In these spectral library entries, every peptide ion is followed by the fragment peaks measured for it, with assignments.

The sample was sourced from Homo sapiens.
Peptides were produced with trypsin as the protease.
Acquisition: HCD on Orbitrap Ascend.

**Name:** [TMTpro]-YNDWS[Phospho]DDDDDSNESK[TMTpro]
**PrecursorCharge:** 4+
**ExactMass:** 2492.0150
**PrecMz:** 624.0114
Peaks
136.039 | 3;
136.076 | 3 = imm Y;
139.050 | 3;
157.061 | 5;
159.092 | 70 = imm W;
171.076 | 3;
185.056 | 11 = int. DS-H2O;
187.086 | 5;
199.071 | 3;
202.082 | 4 = int. SN;
203.066 | 7 = int. DS;
220.645 | 4;
226.082 | 6 = int. NE-H2O;
226.163 | 4 = y1++;
230.170 | 6;
231.061 | 8 = int. DD;
244.093 | 5 = int. NE;
254.077 | 3;
268.093 | 3;
269.680 | 6 = y2++;
282.072 | 3;
300.082 | 8;
305.214 | 13 = tag ion;
346.088 | 6 = int. DDD;
388.288 | 6;
410.700 | 3;
415.109 | 5;
419.706 | 3;
428.220 | 4;
440.283 | 4 = a1;
451.320 | 90 = y1;
468.278 | 22 = b1;
512.126 | 3;
520.341 | 4 = y2-H2O;
530.136 | 5;
537.349 | 3;
538.352 | 100 = y2;
582.321 | 25 = b2;
627.153 | 3;
645.163 | 5;
649.269 | 3;
649.385 | 11 = y3-H2O;
667.395 | 20 = y3;
697.348 | 95 = b3;
706.781 | 5;
714.185 | 4;
746.400 | 3;
755.290 | 3;
755.788 | 3;
764.295 | 6;
764.410 | 5 = y4-NH3;
781.438 | 8 = y4;
798.806 | 3;
823.391 | 12;
851.443 | 3 = y5-NH3;
868.469 | 5 = y5;
883.428 | 7 = b4;
938.418 | 5;
1053.445 | 5;
1168.471 | 6;
1283.500 | 8;
1380.515 | 4;
1398.526 | 13;
1467.547 | 4
Match probability: 0.99